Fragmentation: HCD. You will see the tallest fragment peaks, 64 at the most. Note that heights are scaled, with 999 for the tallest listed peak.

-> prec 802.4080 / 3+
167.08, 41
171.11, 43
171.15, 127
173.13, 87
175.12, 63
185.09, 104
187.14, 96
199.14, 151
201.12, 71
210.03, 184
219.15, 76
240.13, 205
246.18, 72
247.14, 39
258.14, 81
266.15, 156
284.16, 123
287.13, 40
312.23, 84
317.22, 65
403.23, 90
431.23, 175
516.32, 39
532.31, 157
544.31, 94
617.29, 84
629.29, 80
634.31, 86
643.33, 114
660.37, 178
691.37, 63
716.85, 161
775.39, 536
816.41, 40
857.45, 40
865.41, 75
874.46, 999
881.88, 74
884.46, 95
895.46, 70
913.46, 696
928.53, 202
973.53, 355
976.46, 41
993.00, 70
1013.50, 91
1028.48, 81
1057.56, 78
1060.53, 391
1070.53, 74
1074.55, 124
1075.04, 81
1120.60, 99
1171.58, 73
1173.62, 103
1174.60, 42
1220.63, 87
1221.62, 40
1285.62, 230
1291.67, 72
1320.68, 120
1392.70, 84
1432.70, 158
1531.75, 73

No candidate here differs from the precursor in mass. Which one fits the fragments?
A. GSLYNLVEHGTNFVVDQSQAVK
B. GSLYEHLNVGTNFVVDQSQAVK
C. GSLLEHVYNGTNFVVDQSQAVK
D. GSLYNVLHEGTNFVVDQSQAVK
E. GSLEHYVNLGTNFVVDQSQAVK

Choice D (GSLYNVLHEGTNFVVDQSQAVK). Matched b and y ions per candidate: 20 for A, 20 for B, 19 for C, 22 for D and 19 for E.

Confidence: 99%
Interpreted peaks:
| m/z | ion |
|---|---|
| 171.11 | internal-AV |
| 171.15 | internal-VV-CO |
| 173.13 | internal-SL-CO |
| 199.14 | internal-VV |
| 201.12 | internal-SL |
| 219.15 | internal-FV-CO |
| 240.13 | b3-H2O+ |
| 246.18 | y2+ |
| 247.14 | internal-FV |
| 258.14 | b3+ |
| 287.13 | internal-SQA |
| 317.22 | y3+ |
| 532.31 | y5+ |
| 617.29 | b6-NH3+ |
| 634.31 | b6+ |
| 660.37 | y6+ |
| 716.85 | b13++ |
| 775.39 | y7+ |
| 857.45 | y8-NH3+ |
| 874.46 | y8+ |
| 884.46 | b8+ |
| 973.53 | y9+ |
| 993.00 | y18++ |
| 1013.50 | b9+ |
| 1070.53 | b10+ |
| 1074.55 | y19++ |
| 1120.60 | y10+ |
| 1171.58 | b11+ |
| 1174.60 | y21++ |
| 1285.62 | b12+ |
| 1392.70 | y13+ |
| 1432.70 | b13+ |
| 1531.75 | b14+ |